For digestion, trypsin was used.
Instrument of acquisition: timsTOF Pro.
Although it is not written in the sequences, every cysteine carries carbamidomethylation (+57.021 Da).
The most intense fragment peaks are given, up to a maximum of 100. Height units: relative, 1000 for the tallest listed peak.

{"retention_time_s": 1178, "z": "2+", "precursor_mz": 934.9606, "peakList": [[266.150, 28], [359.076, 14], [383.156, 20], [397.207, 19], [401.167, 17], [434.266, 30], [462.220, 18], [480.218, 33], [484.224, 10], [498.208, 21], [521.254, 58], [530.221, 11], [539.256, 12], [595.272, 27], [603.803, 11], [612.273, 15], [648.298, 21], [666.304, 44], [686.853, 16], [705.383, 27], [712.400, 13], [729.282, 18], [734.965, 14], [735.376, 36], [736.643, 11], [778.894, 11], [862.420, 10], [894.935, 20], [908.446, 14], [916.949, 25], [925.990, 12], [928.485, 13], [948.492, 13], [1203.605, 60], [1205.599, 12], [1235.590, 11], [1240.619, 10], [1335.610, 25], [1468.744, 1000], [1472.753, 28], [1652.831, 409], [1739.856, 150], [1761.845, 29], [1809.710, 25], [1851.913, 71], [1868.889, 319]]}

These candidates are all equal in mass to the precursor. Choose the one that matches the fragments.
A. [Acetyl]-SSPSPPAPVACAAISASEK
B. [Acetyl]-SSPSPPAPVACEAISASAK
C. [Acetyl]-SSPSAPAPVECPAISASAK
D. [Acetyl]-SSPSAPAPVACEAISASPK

It is A, [Acetyl]-SSPSPPAPVACAAISASEK. b and y ions matched: 11 for A, 8 for B, 4 for C and 4 for D.

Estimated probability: 0.99
Assigned peaks: 521.254 is y5; 705.383 is y7; 1203.605 is y12; 1468.744 is y15; 1652.831 is y17; 1739.856 is y18; 401.167 is b4; 595.272 is b6; 666.304 is b7; 862.420 is b9; 1235.590 is b13; 383.156 is b4-H2O; 480.218 is b5-H2O; 648.298 is b7-H2O; 266.150 is int PPA